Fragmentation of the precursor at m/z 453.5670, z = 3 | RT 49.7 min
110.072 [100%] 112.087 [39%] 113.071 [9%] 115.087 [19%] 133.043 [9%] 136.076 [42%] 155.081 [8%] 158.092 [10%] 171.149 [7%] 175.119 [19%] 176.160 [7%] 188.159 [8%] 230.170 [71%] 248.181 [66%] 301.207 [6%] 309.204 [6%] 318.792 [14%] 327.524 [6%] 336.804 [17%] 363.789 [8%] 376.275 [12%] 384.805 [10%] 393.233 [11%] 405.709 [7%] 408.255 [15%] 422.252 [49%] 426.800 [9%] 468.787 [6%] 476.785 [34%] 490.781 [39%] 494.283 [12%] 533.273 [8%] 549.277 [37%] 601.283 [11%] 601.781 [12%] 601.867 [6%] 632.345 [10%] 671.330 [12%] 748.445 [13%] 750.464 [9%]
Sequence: [TMT6plex]-YTC[Carbamidomethyl]RPGYGR, probability 0.98
Modifications: a TMT 6/10/11-plex tag on the N-terminus and carbamidomethylation on C3
Molecular formula: C56[13C]4H92N17[15N]O16S
Calculated mass: 1357.6764 Da
Precursor mass error: +2.0 ppm
Explained intensity: 32%
Bonds covered: 4 of 8
Neutral mass: 1357.679 Da
Identified fragments: 112.087 imm(R-NH3), 133.043 imm(C(cam)), 136.076 imm(Y), 158.092 y1-NH3, 175.119 y1, 230.170 tag ion, 393.233 b1, 405.709 b4(2+), 494.283 b2, 549.277 y5

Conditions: Biological source: Canis lupus familiaris. Lithium-heparin plasma; BCA, reduction (DTT), alkylation (IAA), acetone precipitation, trypsin digestion; TMT sixplex labelling with pooled internal standard at 126; nanoLC C18 50 cm, 120 min gradient; Q Exactive Plus DDA Top8 positive mode, HCD. Protein cleavage by trypsin. Instrument of acquisition: Q Exactive Plus.